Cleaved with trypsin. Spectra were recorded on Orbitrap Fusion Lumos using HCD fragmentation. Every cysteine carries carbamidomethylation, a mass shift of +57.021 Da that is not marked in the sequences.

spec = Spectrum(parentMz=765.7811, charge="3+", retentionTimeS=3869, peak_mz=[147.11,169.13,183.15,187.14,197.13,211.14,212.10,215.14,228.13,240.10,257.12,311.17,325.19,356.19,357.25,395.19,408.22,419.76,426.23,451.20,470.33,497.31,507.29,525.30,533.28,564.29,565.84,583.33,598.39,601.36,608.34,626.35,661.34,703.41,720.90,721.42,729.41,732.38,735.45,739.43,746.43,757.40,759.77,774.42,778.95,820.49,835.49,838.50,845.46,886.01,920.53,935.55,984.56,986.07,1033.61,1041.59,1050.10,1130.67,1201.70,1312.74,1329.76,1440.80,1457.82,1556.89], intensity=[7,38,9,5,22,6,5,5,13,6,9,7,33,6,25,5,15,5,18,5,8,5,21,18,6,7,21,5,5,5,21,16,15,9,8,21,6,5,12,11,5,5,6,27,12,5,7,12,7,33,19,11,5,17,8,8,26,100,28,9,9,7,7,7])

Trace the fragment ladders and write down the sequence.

With m/z 765.7811 and charge 3+, the precursor has a neutral mass of 2294.321 Da.

Stepping through the y ions from the C-terminus, beginning from water plus a proton (19.018):
y1 147.11: +128.09 = K
y3 357.25: +210.14 = possibly L/I + P
y4 470.33: +113.08 = L/I
y5 598.39: +128.06 = Q
y6 735.45: +137.06 = H
y8 920.53: +185.08 = possibly A + N, or G + Q
y9 1033.61: +113.08 = L/I
y10 1130.67: +97.06 = P
y11 1201.70: +71.03 = A
y12 1329.76: +128.06 = Q
y13 1457.82: +128.06 = Q
y14 1556.89: +99.07 = V
End of the y ladder to MH+: 738.44 = residues not identified by this step

b series, read from the N-terminus, starting from a proton (1.007):
b2 197.13: +196.12 = possibly P + V
b3 325.19: +128.06 = Q
b4 426.23: +101.04 = T
b5 525.30: +99.07 = V
b6 626.35: +101.05 = T
b7 739.43: +113.08 = L/I
b8 838.50: +99.07 = V

These singly charged ions give only part of the sequence: [gap 196.12]QTVTLVQQAPL[gap 185.08]HQL[gap 210.14]K. Any L could be I.

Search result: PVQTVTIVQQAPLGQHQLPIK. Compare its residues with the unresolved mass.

PV accounts for the 196.12 gap (calc. 196.121).
GQ accounts for the 185.08 gap (calc. 185.080).
PI accounts for the 210.14 gap (calc. 210.137).
Calculated mass 2294.311 Da; observed 2294.321 Da.

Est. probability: 0.99
Peak identities: 147.11 (y1), 169.13 (a2), 183.15 (internal-PL-CO), 187.14 (internal-TI-CO), 197.13 (b2), 211.14 (internal-PL), 215.14 (internal-TI), 228.13 (internal-VQ), 257.12 (internal-QQ), 325.19 (b3), 356.19 (internal-VQQ), 357.25 (y3), 408.22 (b4-H2O), 426.23 (b4), 451.20 (internal-GQHQ), 470.33 (y4), 497.31 (a5), 507.29 (b5-H2O), 525.30 (b5), 533.28 (internal-PLGQH), 565.84 (y10 2+), 598.39 (y5), 601.36 (y11 2+), 608.34 (b6-H2O), 626.35 (b6), 661.34 (internal-PLGQHQ), 720.90 (y13-NH3 2+), 721.42 (b7-H2O), 729.41 (y13 2+), 735.45 (y6), 739.43 (b7), 759.77 (prec-H2O 3+), 778.95 (y14 2+), 820.49 (b8-H2O), 835.49 (y15 2+), 838.50 (b8), 886.01 (y16 2+), 920.53 (y8), 935.55 (y17 2+), 986.07 (y18 2+), 1033.61 (y9), 1041.59 (y19-NH3 2+), 1050.10 (y19 2+), 1130.67 (y10), 1201.70 (y11), 1312.74 (y12-NH3), 1329.76 (y12), 1440.80 (y13-NH3), 1457.82 (y13), 1556.89 (y14)